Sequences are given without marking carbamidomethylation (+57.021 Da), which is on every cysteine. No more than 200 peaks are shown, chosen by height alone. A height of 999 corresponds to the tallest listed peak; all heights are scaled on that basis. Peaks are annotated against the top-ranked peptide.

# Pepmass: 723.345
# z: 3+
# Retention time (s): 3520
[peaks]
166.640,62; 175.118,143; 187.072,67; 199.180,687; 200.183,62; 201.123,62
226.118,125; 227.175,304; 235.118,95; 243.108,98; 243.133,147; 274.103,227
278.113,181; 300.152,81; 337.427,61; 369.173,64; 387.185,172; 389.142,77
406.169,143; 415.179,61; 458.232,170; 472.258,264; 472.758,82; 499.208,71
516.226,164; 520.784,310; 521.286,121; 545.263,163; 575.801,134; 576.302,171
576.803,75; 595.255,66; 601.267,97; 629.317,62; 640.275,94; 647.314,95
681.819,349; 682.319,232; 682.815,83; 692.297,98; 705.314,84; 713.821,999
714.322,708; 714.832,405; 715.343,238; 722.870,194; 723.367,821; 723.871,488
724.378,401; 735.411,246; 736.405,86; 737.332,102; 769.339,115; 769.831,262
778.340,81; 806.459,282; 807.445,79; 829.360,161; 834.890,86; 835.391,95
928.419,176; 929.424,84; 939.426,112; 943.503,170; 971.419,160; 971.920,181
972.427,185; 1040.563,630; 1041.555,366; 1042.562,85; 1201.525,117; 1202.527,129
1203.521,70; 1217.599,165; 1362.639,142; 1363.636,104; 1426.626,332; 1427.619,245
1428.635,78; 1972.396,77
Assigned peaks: 175.118 = y1 +R; 458.232 = y4 +PGE; 545.263 = y5 +S; 692.297 = y6 +M[+15.9949]; 829.360 = y7 +H; 415.179 = y7 2+; 928.419 = y8 +V; 1201.525 = y11 +TGD; 601.267 = y11 2+; 1426.626 = y13 +PQ; 713.821 = y13 2+; 778.340 = y14 2+ +E; 834.890 = y15 2+ +L; 971.419 = y18 2+ +SGE; 227.175 = b2 +IL; 1362.639 = y13-CH4SO; 681.819 = y13-CH4SO 2+; 705.314 = y13-NH3 2+; 769.339 = y14-H2O 2+; 769.831 = y14-NH3 2+; 939.426 = y18-CH4SO 2+; 199.180 = a2; 187.072 = int. GE; 201.123 = int. LS; 226.118 = int. PQ; 243.133 = int. EL; 274.103 = int. SGE; 300.152 = int. GEL; 387.185 = int. LSGE; 200.183 = a2 isotope; 682.319 = y13-CH4SO 2+ isotope; 682.815 = y13-CH4SO 2+ 2nd isotope; 714.322 = y13 2+ isotope; 835.391 = y15 2+ isotope; 929.424 = y8 isotope; 971.920 = y18 2+ isotope; 972.427 = y18 2+ 2nd isotope; 1202.527 = y11 isotope; 1203.521 = y11 2nd isotope; 1363.636 = y13-CH4SO isotope; 1427.619 = y13 isotope; 1428.635 = y13 2nd isotope
Matches:
1) ILSGELEPQTGDVHM[+15.9949]SPGER (prob. 0.99)
Mods: oxidation on M15
Chemical formula: C90H146N26O34S
Monoisotopic mass: 2167.0215 Da
Backbone bonds with an ion: 11 of 19
Protein match: ABC efflux transporter ATP-binding protein (BATR1942_04980, A0ABN3Z7D6)
Residues: 46-65
Organism: Bacillus atrophaeus
Order taken from the database: S3-E5, P8-Q9, T10-D12, P17-E19
Looks chimeric with: YNQPHAGGLFSVR, charge 2, m/z 723.37; its peaks: 278.113 = b2; 406.169 = b3; 735.411 = y7; 943.503 = y9; 1040.563 = y10

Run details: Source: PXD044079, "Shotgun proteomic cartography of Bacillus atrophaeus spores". Source species: Bacillus atrophaeus ATCC 9372. Experimental condition: strain: ATCC 9372; material: spores; extract: SDS-PAGE single band, trypsin digest. Proteolytic enzyme: trypsin. The peptides were measured on Q Exactive HF.